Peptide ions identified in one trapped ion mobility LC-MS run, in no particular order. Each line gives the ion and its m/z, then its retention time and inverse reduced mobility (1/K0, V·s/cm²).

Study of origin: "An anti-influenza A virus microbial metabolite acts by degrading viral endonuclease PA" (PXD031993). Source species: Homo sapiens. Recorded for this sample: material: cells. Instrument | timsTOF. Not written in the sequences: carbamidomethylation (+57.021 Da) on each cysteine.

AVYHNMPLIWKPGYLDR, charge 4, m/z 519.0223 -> 1/K0 0.857, RT 56.6 min
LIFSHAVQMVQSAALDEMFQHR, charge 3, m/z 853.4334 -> 1/K0 1.126, RT 81.7 min
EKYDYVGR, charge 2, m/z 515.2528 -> 1/K0 0.857, RT 11.5 min
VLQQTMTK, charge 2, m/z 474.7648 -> 1/K0 0.844, RT 11.0 min
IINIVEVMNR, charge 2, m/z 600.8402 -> 1/K0 0.932, RT 63.9 min
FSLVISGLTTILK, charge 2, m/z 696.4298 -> 1/K0 0.991, RT 86.7 min
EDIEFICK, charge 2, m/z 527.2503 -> 1/K0 0.850, RT 39.5 min
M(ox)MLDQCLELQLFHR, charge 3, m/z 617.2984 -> 1/K0 0.872, RT 67.9 min
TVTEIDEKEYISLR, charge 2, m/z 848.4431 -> 1/K0 1.117, RT 42.6 min
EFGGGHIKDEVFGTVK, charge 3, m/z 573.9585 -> 1/K0 0.862, RT 38.4 min
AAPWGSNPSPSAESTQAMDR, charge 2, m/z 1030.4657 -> 1/K0 1.162, RT 36.1 min
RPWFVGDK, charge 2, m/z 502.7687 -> 1/K0 0.827, RT 28.6 min
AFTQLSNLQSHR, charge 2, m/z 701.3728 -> 1/K0 1.007, RT 29.1 min
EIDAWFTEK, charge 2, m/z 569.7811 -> 1/K0 0.892, RT 53.3 min
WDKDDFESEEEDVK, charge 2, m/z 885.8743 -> 1/K0 1.081, RT 31.9 min
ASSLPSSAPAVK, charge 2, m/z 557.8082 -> 1/K0 0.889, RT 21.1 min
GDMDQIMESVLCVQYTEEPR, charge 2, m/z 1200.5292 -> 1/K0 1.274, RT 82.5 min
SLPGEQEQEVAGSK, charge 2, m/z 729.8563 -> 1/K0 0.977, RT 18.3 min
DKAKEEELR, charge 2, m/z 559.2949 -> 1/K0 0.894, RT 7.1 min
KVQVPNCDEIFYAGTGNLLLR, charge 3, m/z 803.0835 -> 1/K0 0.947, RT 71.2 min
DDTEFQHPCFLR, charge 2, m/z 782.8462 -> 1/K0 1.047, RT 44.2 min
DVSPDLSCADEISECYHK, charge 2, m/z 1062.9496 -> 1/K0 1.206, RT 41.9 min
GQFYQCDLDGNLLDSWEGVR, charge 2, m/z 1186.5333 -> 1/K0 1.277, RT 78.8 min
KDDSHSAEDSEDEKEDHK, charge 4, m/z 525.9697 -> 1/K0 0.784, RT 4.6 min
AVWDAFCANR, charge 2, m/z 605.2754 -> 1/K0 0.897, RT 52.0 min
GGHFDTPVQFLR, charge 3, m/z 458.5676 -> 1/K0 0.785, RT 49.5 min
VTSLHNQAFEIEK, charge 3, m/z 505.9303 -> 1/K0 0.800, RT 29.0 min
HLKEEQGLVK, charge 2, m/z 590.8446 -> 1/K0 0.948, RT 8.3 min
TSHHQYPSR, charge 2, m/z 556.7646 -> 1/K0 0.875, RT 6.2 min
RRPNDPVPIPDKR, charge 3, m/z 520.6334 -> 1/K0 0.805, RT 11.9 min
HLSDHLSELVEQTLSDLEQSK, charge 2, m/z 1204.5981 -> 1/K0 1.312, RT 84.6 min
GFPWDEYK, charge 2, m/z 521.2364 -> 1/K0 0.861, RT 54.0 min
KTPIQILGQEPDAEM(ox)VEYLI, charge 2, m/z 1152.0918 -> 1/K0 1.274, RT 81.7 min
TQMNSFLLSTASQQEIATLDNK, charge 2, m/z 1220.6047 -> 1/K0 1.295, RT 71.1 min
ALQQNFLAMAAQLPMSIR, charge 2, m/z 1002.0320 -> 1/K0 1.199, RT 87.1 min
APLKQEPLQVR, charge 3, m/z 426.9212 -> 1/K0 0.780, RT 20.7 min
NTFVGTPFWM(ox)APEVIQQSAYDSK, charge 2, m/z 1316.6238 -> 1/K0 1.334, RT 80.3 min
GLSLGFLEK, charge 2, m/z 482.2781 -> 1/K0 0.840, RT 61.9 min
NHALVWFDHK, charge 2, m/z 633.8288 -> 1/K0 0.960, RT 32.9 min
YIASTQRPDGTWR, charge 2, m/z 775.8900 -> 1/K0 1.045, RT 21.7 min
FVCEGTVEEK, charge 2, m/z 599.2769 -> 1/K0 0.914, RT 17.3 min
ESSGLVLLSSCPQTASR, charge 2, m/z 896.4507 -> 1/K0 1.117, RT 48.7 min
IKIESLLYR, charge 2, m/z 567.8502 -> 1/K0 0.931, RT 47.8 min
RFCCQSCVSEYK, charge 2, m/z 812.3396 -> 1/K0 1.069, RT 15.1 min
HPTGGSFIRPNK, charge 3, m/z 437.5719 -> 1/K0 0.770, RT 9.4 min
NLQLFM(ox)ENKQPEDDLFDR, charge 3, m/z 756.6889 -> 1/K0 0.913, RT 60.3 min
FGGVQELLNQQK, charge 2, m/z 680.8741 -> 1/K0 0.984, RT 49.1 min
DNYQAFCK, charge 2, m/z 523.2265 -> 1/K0 0.845, RT 19.4 min
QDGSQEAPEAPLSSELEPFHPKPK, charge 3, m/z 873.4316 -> 1/K0 1.014, RT 45.8 min
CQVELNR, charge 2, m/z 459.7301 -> 1/K0 0.817, RT 12.5 min
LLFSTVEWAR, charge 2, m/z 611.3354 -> 1/K0 0.929, RT 68.9 min
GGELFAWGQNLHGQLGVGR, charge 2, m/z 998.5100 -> 1/K0 1.262, RT 63.5 min
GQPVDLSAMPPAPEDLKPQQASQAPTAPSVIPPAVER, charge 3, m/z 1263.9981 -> 1/K0 1.154, RT 66.6 min
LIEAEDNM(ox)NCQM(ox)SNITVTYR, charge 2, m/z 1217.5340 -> 1/K0 1.254, RT 37.8 min
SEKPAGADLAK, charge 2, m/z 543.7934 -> 1/K0 0.880, RT 7.9 min
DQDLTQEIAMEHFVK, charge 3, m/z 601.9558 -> 1/K0 0.868, RT 56.7 min
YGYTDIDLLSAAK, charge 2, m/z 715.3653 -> 1/K0 1.011, RT 62.6 min
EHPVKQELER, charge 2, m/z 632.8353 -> 1/K0 0.972, RT 7.3 min
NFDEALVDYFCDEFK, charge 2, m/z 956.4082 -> 1/K0 1.129, RT 86.2 min
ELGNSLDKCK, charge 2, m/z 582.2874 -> 1/K0 0.943, RT 9.8 min
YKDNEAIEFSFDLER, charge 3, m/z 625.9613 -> 1/K0 0.832, RT 60.8 min
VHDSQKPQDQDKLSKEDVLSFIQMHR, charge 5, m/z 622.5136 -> 1/K0 0.897, RT 47.3 min
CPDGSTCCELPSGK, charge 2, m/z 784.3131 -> 1/K0 1.007, RT 16.1 min
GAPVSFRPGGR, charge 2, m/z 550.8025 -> 1/K0 0.885, RT 18.6 min
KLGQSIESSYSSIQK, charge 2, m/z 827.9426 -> 1/K0 1.087, RT 26.4 min
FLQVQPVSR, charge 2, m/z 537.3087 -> 1/K0 0.877, RT 34.2 min
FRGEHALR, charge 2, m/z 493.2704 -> 1/K0 0.845, RT 7.4 min
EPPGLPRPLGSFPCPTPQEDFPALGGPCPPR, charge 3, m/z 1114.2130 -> 1/K0 1.077, RT 76.3 min
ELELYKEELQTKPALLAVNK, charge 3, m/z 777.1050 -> 1/K0 0.980, RT 55.4 min
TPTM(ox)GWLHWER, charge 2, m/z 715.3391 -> 1/K0 0.989, RT 46.6 min